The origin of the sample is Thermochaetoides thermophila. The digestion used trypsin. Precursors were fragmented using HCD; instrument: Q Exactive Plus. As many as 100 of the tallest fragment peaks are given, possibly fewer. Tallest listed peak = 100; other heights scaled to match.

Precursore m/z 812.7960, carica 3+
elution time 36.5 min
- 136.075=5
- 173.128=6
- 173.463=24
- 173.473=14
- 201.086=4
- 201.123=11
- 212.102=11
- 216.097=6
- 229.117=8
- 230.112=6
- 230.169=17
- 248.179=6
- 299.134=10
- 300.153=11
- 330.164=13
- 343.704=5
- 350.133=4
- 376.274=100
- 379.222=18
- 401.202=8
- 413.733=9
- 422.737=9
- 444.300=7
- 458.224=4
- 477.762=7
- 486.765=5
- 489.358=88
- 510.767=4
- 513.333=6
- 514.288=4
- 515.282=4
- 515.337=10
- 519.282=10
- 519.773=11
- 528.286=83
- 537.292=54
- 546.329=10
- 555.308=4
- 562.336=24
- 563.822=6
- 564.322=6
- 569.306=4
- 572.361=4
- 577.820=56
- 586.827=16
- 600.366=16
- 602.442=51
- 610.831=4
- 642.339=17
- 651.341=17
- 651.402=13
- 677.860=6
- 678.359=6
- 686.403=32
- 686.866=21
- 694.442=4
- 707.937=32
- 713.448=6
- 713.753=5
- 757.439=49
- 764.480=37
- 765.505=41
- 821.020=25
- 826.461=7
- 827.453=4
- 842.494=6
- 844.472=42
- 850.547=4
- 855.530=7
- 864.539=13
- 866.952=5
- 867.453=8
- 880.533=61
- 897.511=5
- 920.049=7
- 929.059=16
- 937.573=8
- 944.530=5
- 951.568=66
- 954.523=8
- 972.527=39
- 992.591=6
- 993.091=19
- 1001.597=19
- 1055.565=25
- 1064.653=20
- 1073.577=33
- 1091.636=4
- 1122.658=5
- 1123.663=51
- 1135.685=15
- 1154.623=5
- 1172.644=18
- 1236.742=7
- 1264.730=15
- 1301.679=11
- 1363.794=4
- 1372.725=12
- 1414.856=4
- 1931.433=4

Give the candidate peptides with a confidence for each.
1. (+229.16)-TIAGNASQTVEALADYLIK(+229.16): near certain

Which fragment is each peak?
376.274 y1 | 489.358 y2 | 602.442 y3 | 765.505 y4 | 880.533 y5 | 951.568 y6 | 1064.653 y7 | 1135.685 y8 | 1264.730 y9 | 1363.794 y10 | 444.300 b2 | 515.337 b3 | 572.361 b4 | 686.403 b5 | 757.439 b6 | 844.472 b7 | 972.527 b8 | 1073.577 b9 | 1172.644 b10 | 1301.679 b11 | 1372.725 b12 | 826.461 b7-H2O | 954.523 b8-H2O | 1055.565 b9-H2O | 944.530 a8 | 173.128 int(TV-CO) | 201.086 int(EA) | 201.123 int(TV) | 212.102 int(QT-H2O) | 216.097 int(SQ) | 229.117 int(VE) | 230.112 int(QT) | 300.153 int(VEA) | 330.164 int(TVE) | 350.133 int(ADY) | 401.202 int(TVEA) | 458.224 int(QTVE) | 136.075 imm(Y) | 230.169 tag ion

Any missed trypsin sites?
Count: 0.

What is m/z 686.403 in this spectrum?
The ion b5 accounts for m/z 686.403: the first 5 residues (TIAGN), charge 1+.

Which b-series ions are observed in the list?
b2, b3, b4, b5, b6, b7, b8, b9, b10, b11 and b12.

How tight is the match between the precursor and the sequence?
The error is -0.6 ppm relative to the theoretical m/z of 812.7965.